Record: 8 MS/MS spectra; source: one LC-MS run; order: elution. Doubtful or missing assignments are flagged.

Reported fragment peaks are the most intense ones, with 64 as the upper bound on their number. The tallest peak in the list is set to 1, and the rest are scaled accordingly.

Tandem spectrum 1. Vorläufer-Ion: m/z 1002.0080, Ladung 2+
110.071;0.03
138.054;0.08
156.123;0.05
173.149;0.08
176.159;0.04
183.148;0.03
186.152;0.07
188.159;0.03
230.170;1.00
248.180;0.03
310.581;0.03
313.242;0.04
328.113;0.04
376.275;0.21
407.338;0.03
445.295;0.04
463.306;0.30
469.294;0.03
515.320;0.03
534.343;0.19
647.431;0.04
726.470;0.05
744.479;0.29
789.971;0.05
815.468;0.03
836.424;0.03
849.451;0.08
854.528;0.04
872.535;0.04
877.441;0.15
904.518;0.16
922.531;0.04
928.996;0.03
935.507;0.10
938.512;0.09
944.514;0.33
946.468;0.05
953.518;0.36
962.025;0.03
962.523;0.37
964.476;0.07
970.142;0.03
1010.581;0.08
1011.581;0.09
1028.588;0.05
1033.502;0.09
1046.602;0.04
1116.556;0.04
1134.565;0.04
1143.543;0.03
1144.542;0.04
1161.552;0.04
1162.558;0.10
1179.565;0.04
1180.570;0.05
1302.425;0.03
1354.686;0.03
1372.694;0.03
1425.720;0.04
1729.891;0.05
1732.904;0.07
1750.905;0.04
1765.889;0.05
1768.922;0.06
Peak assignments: 376.28: y1 | 463.31: y2 | 534.34: y3 | 647.43: y4 | 744.48: y5 | 872.54: y6 | 877.44: b6 | 964.48: b7 | 445.30: y2-H2O | 726.47: y5-H2O | 854.53: y6-H2O | 1028.59: y8-H3PO4 | 328.11: b3-H2O | 946.47: b7-H2O | 1033.50: b8-H3PO4 | 1161.55: b9-H3PO4 | 849.45: a6 | 230.17: whole tag
Candidate sequences: {"(ac)-SESSSK(tmt)SS(ph)QPLASK(tmt)": "strong, 95%"}
PTMs: acetylation on the N-terminus, a TMT 6/10/11-plex tag on K6, phosphorylation on S8 and a TMT 6/10/11-plex tag on K14 | Monoisotopic mass: 2002.0026 Da | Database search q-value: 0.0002

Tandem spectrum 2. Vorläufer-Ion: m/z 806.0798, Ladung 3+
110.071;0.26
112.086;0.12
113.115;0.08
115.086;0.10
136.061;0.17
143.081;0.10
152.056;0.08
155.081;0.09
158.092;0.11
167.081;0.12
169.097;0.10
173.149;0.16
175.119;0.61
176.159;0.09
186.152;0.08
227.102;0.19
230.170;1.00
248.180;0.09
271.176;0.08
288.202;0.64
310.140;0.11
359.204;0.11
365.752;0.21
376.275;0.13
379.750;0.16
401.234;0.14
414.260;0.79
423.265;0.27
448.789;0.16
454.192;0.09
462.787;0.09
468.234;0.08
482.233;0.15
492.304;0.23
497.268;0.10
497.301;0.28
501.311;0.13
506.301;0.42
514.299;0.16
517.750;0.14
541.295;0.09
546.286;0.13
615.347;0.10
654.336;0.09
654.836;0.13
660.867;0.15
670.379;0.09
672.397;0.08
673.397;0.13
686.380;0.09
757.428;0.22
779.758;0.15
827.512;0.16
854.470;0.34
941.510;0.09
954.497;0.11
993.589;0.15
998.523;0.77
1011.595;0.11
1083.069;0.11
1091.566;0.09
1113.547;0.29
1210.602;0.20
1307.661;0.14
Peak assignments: 175.12: y1 | 288.20: y2 | 514.30: y4 | 615.35: y5 | 686.38: y6 | 757.43: y7 | 854.47: y8 | 941.51: y9 | 998.52: y10 | 1113.55: y11 | 1210.60: y12 | 1307.66: y13 | 654.34: y13++ | 401.23: b2 | 379.75: b3++ | 158.09: y1-NH3 | 271.18: y2-NH3 | 497.27: y4-NH3 | 827.51: b4-H3PO4 | 414.26: b4-H3PO4++ | 462.79: b5-H3PO4++ | 1011.60: b6-H3PO4 | 1091.57: b6-H2O | 506.30: b6-H3PO4++ | 546.29: b6-H2O++ | 660.87: b9-H3PO4++ | 115.09: int(AA-CO) | 143.08: int(AA) | 169.10: int(PA) | 227.10: int(PE) | 310.14: int(PPD) | 454.19: int(PPDGS) | 112.09: imm(R-NH3) | 230.17: whole tag | 654.84: y13++ isotope
Candidate sequences: {"(tmt)-GNK(tmt)S(ph)PSPPDGSPAATPEIR": "strong, 95%"}
PTMs: a TMT 6/10/11-plex tag on the N-terminus, a TMT 6/10/11-plex tag on K3 and phosphorylation on S4 | Monoisotopic mass: 2415.2201 Da

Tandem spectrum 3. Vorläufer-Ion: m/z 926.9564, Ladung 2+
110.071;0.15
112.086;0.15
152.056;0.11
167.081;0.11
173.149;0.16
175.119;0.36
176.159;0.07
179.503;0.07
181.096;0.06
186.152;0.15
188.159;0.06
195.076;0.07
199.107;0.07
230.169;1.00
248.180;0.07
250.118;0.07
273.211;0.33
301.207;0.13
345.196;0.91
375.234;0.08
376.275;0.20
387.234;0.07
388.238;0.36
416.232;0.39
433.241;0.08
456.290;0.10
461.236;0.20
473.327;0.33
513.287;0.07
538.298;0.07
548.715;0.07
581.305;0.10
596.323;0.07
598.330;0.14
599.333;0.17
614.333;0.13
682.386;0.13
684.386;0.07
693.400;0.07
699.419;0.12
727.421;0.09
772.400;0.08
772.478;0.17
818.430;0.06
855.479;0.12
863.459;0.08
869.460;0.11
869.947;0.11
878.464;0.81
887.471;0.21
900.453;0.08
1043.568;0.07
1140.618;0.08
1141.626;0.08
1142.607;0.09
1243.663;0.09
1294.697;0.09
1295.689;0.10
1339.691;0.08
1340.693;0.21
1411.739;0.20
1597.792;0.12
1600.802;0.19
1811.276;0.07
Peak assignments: 175.12: y1 | 375.23: y3 | 345.20: b1 | 416.23: b2 | 513.29: b3 | 614.33: b4 | 727.42: b5 | 855.48: b6 | 598.33: y6-H3PO4 | 772.40: y8-H3PO4 | 900.45: y9-H3PO4 | 1339.69: y13-H3PO4 | 596.32: b4-H2O | 388.24: a2 | 699.42: a5 | 112.09: imm(R-NH3) | 230.17: whole tag
Candidate sequences: {"(tmt)-DAPTIQQSSPGS(ph)SLR": "weak, 60%", "(tmt)-DAPTIQQSS(ph)PGSSLR": "very weak, 25%", "(tmt)-DAPTIQQS(ph)SPGSSLR": "very weak, 10%"}

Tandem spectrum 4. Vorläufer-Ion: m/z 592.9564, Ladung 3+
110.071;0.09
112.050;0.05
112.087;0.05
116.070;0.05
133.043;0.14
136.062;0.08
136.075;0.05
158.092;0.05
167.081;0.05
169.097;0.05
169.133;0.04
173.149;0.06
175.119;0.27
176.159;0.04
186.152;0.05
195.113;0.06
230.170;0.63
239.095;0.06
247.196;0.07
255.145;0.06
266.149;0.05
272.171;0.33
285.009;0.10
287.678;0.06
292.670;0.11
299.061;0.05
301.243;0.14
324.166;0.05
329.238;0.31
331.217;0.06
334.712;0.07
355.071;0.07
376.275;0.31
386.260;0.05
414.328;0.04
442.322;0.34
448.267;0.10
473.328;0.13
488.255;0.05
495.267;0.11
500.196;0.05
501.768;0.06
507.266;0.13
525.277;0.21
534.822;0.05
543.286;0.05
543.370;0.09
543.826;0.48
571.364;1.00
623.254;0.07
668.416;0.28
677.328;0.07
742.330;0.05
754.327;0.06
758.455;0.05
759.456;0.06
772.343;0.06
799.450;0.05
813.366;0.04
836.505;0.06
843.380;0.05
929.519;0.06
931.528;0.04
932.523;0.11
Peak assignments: 175.12: y1 | 272.17: y2 | 623.25: y5 | 329.24: b1 | 442.32: b2 | 571.36: b3 | 668.42: b4 | 836.51: b6 | 158.09: y1-NH3 | 255.15: y2-NH3 | 525.28: y5-H3PO4 | 772.34: y7-H3PO4 | 843.38: y8-H3PO4 | 301.24: a1 | 414.33: a2 | 543.37: a3 | 169.10: int(PA) | 195.11: int(PP) | 266.15: int(PPA) | 112.09: imm(R-NH3) | 133.04: imm(C(cam)) | 230.17: whole tag
Candidate sequences: {"(tmt)-VIEPPAASC(cam)PSS(ph)PR": "moderate, 80%", "(tmt)-VIEPPAASC(cam)PS(ph)SPR": "very weak, 10%", "(tmt)-VIEPPAAS(ph)C(cam)PSSPR": "very weak, 5%"}

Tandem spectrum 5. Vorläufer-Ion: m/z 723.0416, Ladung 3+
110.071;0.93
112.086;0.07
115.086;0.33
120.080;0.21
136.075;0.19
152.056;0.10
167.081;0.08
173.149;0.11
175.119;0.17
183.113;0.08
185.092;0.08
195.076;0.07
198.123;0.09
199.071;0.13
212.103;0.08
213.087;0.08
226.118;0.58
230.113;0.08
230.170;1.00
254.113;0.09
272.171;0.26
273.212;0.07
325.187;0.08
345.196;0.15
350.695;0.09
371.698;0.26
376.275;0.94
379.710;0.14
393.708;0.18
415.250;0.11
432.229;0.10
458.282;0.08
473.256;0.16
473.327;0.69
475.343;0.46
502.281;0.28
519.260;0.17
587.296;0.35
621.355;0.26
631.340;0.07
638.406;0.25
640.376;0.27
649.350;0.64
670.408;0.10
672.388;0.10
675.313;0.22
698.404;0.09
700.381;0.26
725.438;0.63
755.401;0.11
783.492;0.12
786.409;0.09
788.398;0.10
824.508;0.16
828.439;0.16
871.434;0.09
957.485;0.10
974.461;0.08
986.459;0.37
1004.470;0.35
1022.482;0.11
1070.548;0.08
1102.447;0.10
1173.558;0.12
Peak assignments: 376.28: y1 | 473.33: y2 | 473.26: b2 | 587.30: b3 | 700.38: b4 | 828.44: b5 | 957.49: b6 | 1173.56: b8 | 670.41: y4-H3PO4 | 783.49: y5-H3PO4 | 432.23: y5-H2O++ | 621.36: y9-H3PO4++ | 672.39: a4 | 230.17: whole tag
Candidate sequences: {"(tmt)-NENLQESEILS(ph)QPK(tmt)": "very strong, 99%"}
PTMs: a TMT 6/10/11-plex tag on the N-terminus, phosphorylation on S11 and a TMT 6/10/11-plex tag on K14 | Monoisotopic mass: 2166.0975 Da | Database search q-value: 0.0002

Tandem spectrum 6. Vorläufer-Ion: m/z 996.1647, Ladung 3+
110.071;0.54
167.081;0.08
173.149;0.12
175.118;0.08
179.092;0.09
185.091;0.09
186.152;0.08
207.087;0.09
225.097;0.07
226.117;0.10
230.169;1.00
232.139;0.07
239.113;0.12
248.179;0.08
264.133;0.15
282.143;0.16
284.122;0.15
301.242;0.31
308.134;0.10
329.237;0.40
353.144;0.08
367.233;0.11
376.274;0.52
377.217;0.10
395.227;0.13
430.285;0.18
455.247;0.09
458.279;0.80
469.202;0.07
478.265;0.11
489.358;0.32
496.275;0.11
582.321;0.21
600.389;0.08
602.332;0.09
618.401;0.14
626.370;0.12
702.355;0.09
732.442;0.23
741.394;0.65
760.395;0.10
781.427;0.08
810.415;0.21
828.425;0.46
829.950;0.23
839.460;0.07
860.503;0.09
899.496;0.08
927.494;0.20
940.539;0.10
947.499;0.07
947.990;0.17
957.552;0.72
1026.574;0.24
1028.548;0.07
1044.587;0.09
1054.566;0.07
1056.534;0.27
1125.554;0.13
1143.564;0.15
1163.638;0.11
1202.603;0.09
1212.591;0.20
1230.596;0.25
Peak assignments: 376.27: y1 | 489.36: y2 | 618.40: y3 | 732.44: y4 | 860.50: y5 | 957.55: y6 | 329.24: b1 | 458.28: b2 | 626.37: b4 | 741.39: b5 | 828.43: b6 | 927.49: b7 | 1056.53: b8 | 1143.56: b9 | 1230.60: b10 | 600.39: y3-H2O | 1026.57: y7-H3PO4 | 1163.64: y8-H3PO4 | 582.32: y8-H3PO4++ | 781.43: y12-H3PO4++ | 829.95: y13-H3PO4++ | 810.42: b6-H2O | 1125.55: b9-H2O | 1212.59: b10-H2O | 301.24: a1 | 430.29: a2 | 899.50: a7 | 1028.55: a8 | 1202.60: a10 | 167.08: int(SP-H2O) | 185.09: int(SP) | 226.12: int(PQ) | 239.11: int(TH) | 264.13: int(SPP-H2O) | 282.14: int(SPP) | 284.12: int(PAD) | 395.23: int(PPSI) | 469.20: int(PQNE) | 496.28: int(PPSIT) | 110.07: imm(H) | 230.17: whole tag
Candidate sequences: {"(tmt)-VEPADSVESSPPSITHS(ph)PQNELK(tmt)": "very strong, 98%"}
PTMs: a TMT 6/10/11-plex tag on the N-terminus, phosphorylation on S17 and a TMT 6/10/11-plex tag on K23 | Monoisotopic mass: 2985.4738 Da

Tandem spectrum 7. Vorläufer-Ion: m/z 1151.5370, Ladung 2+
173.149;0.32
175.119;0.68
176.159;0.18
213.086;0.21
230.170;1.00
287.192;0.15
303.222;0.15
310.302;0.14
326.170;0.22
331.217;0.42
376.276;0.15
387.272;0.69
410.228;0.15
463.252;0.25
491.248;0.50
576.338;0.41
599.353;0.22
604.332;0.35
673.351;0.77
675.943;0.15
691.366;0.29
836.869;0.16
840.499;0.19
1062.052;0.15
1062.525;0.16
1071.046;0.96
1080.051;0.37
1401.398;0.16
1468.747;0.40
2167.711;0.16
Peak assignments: 175.12: y1 | 387.27: y3 | 599.35: y5 | 840.50: y7 | 331.22: b1 | 491.25: b2 | 604.33: b3 | 691.37: b4 | 673.35: b4-H2O | 303.22: a1 | 463.25: a2 | 576.34: a3 | 213.09: int(PD) | 326.17: int(PDL) | 230.17: whole tag
Candidate sequences: {"(tmt)-TC(cam)LSPGSSEM(ox)S(ph)LQPDLVR": "very weak, 30%", "(tmt)-TC(cam)LSPGS(ph)SEM(ox)SLQPDLVR": "very weak, 30%", "(tmt)-TC(cam)LSPGSS(ph)EM(ox)SLQPDLVR": "very weak, 25%", "anything else": "very weak, 15%"}

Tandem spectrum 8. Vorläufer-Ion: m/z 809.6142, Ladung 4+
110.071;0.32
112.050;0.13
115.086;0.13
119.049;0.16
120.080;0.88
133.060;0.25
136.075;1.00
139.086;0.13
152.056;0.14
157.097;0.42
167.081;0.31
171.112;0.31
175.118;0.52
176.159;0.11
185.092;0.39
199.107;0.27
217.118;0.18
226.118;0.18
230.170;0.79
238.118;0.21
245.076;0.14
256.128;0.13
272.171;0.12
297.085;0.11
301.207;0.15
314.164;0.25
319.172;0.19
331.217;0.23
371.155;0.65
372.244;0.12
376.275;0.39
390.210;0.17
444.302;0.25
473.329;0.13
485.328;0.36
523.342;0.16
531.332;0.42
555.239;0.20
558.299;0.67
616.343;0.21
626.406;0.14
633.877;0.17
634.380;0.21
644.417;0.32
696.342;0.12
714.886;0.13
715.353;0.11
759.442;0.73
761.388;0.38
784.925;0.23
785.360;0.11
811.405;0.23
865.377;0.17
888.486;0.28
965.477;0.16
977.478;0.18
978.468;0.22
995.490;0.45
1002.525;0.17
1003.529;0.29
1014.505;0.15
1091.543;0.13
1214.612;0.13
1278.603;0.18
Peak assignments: 175.12: y1 | 319.17: y3 | 390.21: y4 | 558.30: y6 | 331.22: b1 | 444.30: b2 | 531.33: b3 | 644.42: b4 | 759.44: b5 | 888.49: b6 | 1002.53: b7 | 1278.60: b9 | 314.16: y7-H3PO4++ | 811.41: y9-H3PO4 | 995.49: y11-H3PO4 | 626.41: b4-H2O | 1214.61: b9-CH4SO | 157.10: int(PS-CO) | 167.08: int(PS-H2O) | 171.11: int(PT-CO) | 185.09: int(PS) | 199.11: int(PT) | 238.12: int(PTG-H2O) | 245.08: int(DE) | 256.13: int(PTG) | 371.16: int(PTGD) | 555.24: int(PSPTGD) | 120.08: imm(F) | 136.08: imm(Y) | 230.17: whole tag
Candidate sequences: {"(tmt)-TISIDENM(ox)EPSPTGDFYPSPSS(ph)PAAGSR": "strong, 85%", "(tmt)-TISIDENM(ox)EPSPTGDFYPSPS(ph)SPAAGSR": "very weak, 5%", "(tmt)-TISIDENM(ox)EPSPTGDFYPS(ph)PSSPAAGSR": "very weak, 5%"}
PTMs: a TMT 6/10/11-plex tag on the N-terminus, oxidation on M8 and phosphorylation on S22 | Monoisotopic mass: 3234.4267 Da

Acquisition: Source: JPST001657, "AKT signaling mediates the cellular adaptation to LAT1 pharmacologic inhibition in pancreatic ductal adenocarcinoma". Sample source (organism): Homo sapiens. The study asks how pancreatic cancer cells adapt to pharmacologic inhibition of the amino acid transporter LAT1. MIA PaCa-2 cells were treated with the LAT1 inhibitor JPH203, and a second experiment combined it with the AKT inhibitor MK-2206. Each experiment is one TMT-multiplexed set: the phosphoproteomics set was enriched by IMAC and run as several fractions, and the combination set was run as two runs. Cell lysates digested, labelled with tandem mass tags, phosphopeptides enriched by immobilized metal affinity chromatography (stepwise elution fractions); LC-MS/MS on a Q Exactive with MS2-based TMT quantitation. Digestion of the proteins employed trypsin. The experiment used Q Exactive as its mass spectrometer.